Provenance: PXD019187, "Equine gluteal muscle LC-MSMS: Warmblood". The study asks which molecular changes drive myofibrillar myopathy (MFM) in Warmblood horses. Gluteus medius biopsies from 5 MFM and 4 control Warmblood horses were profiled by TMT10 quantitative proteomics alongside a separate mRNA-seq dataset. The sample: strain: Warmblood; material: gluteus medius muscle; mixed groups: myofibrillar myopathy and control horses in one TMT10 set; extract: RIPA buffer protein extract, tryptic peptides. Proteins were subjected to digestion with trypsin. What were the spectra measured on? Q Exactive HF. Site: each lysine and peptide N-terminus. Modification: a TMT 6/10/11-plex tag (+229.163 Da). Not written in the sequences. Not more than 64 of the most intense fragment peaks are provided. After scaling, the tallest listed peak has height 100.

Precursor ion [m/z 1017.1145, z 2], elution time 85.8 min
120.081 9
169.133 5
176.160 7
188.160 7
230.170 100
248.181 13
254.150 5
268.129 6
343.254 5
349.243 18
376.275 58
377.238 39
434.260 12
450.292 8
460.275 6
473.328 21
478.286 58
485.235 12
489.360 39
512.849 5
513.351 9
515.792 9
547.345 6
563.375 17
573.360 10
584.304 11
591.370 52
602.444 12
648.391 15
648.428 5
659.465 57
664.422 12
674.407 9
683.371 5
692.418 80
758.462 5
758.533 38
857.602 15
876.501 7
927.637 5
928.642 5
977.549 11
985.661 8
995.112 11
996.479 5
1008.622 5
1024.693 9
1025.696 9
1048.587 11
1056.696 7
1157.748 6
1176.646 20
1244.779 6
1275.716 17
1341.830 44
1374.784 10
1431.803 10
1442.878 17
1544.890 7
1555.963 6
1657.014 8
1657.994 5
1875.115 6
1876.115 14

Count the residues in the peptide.
A total of 15 residues.

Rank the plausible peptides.
FTITPSTAQVVGILK (confident, 99%)

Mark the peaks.
tag ion at 230.170; b4 at 692.418; b2 at 478.286; y1 at 376.275; y4 at 659.465; b3 at 591.370; y11 at 1341.830; y2 at 489.360; b1 at 377.238; y5 at 758.533; b9 at 1176.646; a1 at 349.243; y12 at 1442.878; a3 at 563.375; b10 at 1275.716; y6 at 857.602; y3 at 602.444; int(PSTAQ) at 485.235; a4 at 664.422; int(PSTAQV) at 584.304; b8 at 1048.587; b7 at 977.549; b11 at 1374.784; b3-H2O at 573.360; b12 at 1431.803; immonium F at 120.081; b4-H2O at 674.407; y7 at 985.661; y14 at 1657.014; a2 at 450.292; b13 at 1544.890; y8 at 1056.696; b6 at 876.501; y9 at 1157.748; b2-H2O at 460.275; y10 at 1244.779; y13 at 1555.963

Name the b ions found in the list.
b1, b2, b3, b4, b6, b7, b8, b9, b10, b11, b12 and b13.

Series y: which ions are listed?
y1, y2, y3, y4, y5, y6, y7, y8, y9, y10, y11, y12, y13 and y14.

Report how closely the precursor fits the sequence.
The calculated m/z comes out at 1017.1242, for an error of -9.5 ppm.

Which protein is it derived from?
F-actin-capping protein subunit alpha-2 (CAPZA2, Q2QLA8), residues 179 to 193 (shared; other genes: 1).